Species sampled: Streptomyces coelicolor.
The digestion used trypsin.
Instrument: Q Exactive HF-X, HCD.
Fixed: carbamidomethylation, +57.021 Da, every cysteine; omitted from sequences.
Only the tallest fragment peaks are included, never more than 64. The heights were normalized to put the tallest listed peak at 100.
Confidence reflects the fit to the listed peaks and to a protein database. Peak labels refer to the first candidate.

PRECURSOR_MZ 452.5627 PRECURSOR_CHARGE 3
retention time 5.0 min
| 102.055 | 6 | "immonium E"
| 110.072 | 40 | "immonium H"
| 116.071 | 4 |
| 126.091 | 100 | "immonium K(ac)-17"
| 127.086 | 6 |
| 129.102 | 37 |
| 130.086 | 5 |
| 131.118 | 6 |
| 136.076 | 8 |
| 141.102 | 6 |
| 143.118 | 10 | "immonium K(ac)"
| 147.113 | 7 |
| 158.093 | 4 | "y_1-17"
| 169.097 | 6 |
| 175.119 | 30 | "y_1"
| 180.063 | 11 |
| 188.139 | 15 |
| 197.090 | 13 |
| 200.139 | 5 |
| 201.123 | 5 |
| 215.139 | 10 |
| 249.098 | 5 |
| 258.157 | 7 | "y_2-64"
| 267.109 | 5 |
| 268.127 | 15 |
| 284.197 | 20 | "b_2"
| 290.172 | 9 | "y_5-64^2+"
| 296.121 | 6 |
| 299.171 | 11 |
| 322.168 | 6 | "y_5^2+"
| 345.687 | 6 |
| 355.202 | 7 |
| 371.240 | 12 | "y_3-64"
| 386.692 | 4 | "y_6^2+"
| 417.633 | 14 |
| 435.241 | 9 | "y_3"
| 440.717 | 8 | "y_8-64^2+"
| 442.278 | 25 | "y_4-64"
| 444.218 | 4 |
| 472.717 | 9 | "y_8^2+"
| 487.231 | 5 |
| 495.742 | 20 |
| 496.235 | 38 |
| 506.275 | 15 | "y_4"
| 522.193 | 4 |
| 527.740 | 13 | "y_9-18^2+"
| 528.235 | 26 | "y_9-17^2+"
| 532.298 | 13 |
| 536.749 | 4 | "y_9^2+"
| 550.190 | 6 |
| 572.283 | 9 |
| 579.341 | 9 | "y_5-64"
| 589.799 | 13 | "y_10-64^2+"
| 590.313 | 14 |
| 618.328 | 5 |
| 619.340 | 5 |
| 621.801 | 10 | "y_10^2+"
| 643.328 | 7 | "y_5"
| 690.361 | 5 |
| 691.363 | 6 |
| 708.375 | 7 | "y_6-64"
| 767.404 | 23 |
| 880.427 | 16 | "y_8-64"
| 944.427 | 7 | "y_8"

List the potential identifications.
#1 IK(+42.01)QGDEHALM(+15.99)R (near certain)

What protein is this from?
Stress response protein (SCO3727, Q9L0X7), residues 179 to 189.

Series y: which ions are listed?
y1, y3, y4, y5, y6, y8, y9 and y10.

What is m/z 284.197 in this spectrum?
m/z 284.197 corresponds to b_2, i.e. the first 2 residues (IK), charge 1+.

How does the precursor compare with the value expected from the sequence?
Error in ppm: 0.0 (calculated m/z 452.5627).